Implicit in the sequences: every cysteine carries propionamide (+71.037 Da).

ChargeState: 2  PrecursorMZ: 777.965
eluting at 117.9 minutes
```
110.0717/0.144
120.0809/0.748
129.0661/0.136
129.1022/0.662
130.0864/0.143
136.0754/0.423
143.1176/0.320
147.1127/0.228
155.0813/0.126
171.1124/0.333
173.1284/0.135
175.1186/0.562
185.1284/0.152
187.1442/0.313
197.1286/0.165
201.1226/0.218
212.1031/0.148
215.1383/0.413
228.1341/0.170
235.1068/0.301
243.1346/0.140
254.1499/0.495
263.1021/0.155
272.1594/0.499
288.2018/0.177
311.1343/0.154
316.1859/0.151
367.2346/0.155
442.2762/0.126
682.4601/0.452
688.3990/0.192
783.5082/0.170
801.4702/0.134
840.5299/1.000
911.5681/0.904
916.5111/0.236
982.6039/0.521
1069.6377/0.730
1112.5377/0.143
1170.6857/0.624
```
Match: AVTLTSAAGTPLAILR
P(correct): 99%
Could also be: -
Mods: none; Molecular formula: C69H123N19O21; Monoisotopic mass: 1553.9141 Da; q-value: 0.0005; From protein: Adenylyl-sulfate kinase (PANT1444_LOCUS11731, A0A7S0HQZ9); Protein positions: 510-525; Precursor neutral mass: 1553.915 Da
Fragment ions: 129.0661 is internal AG, 143.1176 is a(2), 171.1124 is b(2), 173.1284 is internal VT-CO, 175.1186 is y(1), 185.1284 is internal LA, 187.1442 is internal TL-CO, 197.1286 is internal TL-H2O, 201.1226 is internal VT, 215.1383 is internal TL, 254.1499 is b(3)-H2O, 272.1594 is b(3), 288.2018 is y(2), 316.1859 is internal TLT, 367.2346 is b(4)-H2O, 682.4601 is y(6), 783.5082 is y(7), 840.5299 is y(8), 911.5681 is y(9), 982.6039 is y(10), 1069.6377 is y(11), 1170.6857 is y(12)

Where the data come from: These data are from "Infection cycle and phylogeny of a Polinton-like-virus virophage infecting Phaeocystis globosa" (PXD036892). Conditions of this sample: method: Q Exactive HF. The digestion used trypsin. For these spectra the fragmentation method was HCD.